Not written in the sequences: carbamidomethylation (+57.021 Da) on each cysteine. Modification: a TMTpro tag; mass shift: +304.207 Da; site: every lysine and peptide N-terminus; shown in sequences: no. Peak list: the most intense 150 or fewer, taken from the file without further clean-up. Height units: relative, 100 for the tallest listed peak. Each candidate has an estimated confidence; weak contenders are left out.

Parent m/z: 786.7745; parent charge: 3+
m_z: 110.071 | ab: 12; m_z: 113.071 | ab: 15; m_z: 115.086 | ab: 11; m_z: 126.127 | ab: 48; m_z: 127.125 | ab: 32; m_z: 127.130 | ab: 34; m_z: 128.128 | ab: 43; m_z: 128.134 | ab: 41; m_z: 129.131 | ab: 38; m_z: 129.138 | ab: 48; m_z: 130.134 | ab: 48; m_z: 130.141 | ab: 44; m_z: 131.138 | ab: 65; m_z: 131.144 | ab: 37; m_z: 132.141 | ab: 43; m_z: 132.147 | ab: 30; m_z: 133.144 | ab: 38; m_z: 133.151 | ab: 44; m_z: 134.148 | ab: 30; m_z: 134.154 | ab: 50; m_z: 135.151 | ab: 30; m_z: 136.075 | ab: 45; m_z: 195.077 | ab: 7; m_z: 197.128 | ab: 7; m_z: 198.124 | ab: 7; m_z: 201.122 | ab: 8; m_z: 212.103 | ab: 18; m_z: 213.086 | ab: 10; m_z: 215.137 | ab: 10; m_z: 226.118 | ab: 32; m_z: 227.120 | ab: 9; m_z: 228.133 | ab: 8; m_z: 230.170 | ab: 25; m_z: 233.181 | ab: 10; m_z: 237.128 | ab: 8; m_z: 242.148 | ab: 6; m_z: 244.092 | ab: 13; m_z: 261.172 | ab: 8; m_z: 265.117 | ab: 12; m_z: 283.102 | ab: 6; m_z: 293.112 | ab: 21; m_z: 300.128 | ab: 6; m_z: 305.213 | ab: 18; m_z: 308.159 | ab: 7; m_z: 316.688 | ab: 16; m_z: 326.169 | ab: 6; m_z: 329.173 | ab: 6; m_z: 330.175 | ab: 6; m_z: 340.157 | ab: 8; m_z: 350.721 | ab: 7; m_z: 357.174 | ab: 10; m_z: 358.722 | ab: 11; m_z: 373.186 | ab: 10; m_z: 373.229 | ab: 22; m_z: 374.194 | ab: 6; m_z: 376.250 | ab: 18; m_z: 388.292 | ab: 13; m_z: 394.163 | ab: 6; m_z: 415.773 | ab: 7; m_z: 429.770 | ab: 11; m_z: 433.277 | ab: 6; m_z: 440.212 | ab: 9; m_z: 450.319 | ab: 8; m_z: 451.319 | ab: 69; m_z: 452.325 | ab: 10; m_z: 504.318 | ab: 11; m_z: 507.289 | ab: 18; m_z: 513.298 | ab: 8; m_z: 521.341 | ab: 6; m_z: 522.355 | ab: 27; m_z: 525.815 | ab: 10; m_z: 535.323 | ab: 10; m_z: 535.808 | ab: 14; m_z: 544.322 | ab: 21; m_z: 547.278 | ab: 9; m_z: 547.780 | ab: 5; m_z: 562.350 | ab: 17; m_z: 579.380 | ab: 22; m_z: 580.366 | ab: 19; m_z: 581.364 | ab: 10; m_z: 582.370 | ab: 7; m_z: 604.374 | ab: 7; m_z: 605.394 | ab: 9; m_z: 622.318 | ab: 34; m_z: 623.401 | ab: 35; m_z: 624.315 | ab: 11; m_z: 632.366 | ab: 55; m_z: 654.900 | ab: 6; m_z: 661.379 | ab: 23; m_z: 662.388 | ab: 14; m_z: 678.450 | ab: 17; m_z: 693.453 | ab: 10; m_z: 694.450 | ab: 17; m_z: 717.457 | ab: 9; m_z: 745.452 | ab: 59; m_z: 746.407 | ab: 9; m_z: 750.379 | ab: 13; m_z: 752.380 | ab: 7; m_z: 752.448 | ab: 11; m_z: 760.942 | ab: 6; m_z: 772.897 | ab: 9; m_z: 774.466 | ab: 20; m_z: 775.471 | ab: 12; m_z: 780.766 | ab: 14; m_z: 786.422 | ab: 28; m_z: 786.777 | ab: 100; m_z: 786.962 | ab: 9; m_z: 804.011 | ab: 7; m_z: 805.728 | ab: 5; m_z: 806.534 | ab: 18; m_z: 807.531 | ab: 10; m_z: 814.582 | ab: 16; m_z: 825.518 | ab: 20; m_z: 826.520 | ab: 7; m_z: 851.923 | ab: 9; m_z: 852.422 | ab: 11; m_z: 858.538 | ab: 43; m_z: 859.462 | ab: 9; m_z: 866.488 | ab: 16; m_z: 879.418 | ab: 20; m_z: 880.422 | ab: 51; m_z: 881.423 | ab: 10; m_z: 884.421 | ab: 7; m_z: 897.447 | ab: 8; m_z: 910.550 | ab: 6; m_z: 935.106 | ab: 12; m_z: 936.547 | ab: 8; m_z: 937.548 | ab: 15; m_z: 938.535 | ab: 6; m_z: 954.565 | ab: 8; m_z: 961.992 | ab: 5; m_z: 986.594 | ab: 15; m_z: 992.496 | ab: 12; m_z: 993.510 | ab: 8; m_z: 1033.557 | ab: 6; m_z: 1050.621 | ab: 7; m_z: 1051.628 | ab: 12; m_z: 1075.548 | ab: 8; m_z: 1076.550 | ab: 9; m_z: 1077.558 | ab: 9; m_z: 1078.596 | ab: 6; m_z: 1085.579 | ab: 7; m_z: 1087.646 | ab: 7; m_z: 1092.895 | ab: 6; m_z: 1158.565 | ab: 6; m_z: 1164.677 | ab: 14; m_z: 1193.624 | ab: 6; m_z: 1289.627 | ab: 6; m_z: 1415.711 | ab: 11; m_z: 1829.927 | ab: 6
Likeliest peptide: AQQLIQTYELNETAK
Certainty: very strong, 99%
Lower-ranked matches: -
Calculated mass: 2357.3088 Da; Precursor mass error: -3.0 ppm; Cleavages seen: 11 of 14; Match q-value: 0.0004
Interpreted peaks: 451.319 [y1], 522.355 [y2], 623.401 [y3], 752.448 [y4], 866.488 [y5], 376.250 [b1], 632.366 [b3], 745.452 [b4], 858.538 [b5], 986.594 [b6], 1087.646 [b7], 605.394 [y3-H2O], 604.374 [a3], 717.457 [a4], 780.766 [parent-H2O+++], 786.777 [parent+++], 357.174 [int. ELN], 394.163 [int. TYE], 136.075 [immonium Y], 305.213 [cleaved tag], 126.127 [reporter], 127.125 [reporter], 127.130 [reporter], 128.128 [reporter], 128.134 [reporter], 129.131 [reporter], 129.138 [reporter], 130.134 [reporter], 130.141 [reporter], 131.138 [reporter], 131.144 [reporter], 132.141 [reporter], 132.147 [reporter], 133.144 [reporter], 133.151 [reporter], 134.148 [reporter], 134.154 [reporter], 135.151 [reporter], 452.325 [y1 M+1]

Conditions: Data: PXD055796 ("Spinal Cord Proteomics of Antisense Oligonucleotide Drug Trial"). Organism of origin: Homo sapiens. Sample conditions: run type: fraction series; material: spinal cord tissue; extract: high-pH reversed-phase peptide fraction; fraction: 86. The protein sample was treated with trypsin for digestion. Instrument: Orbitrap Astral; fragmentation: HCD.